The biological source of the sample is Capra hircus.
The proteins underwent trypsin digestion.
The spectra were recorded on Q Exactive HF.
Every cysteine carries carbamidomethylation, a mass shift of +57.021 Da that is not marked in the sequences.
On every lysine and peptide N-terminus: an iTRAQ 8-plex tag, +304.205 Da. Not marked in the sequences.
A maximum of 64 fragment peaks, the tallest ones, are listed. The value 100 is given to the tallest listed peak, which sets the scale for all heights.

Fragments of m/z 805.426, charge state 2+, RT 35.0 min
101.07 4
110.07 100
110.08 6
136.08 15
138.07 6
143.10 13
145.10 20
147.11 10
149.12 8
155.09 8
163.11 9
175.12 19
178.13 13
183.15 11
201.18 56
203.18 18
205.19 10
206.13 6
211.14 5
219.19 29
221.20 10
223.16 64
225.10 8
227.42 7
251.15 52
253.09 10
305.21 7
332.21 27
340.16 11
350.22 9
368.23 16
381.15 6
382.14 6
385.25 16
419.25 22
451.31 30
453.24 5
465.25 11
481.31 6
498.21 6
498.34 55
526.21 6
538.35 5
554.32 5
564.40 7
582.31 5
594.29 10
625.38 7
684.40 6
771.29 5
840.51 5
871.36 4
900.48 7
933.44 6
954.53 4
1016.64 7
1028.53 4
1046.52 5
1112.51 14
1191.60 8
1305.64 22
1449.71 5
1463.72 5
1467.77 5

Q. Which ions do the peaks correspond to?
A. imm Q 101.07, imm Y 136.08, y1 175.12, cleaved tag 305.21, y3-NH3 368.23, y3 385.25, b1 419.25, y4-NH3 481.31, y4 498.34, a2 554.32, y6 684.40, y8 900.48, y9 1028.53, b7 1112.51, y10 1191.60, b9-NH3 1305.64

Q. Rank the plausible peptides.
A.
* NYQSEADIPIR	0.99

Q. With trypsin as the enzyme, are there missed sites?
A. No.

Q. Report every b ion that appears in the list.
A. b1 and b7.

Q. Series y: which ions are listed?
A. y1, y3, y4, y6, y8, y9 and y10.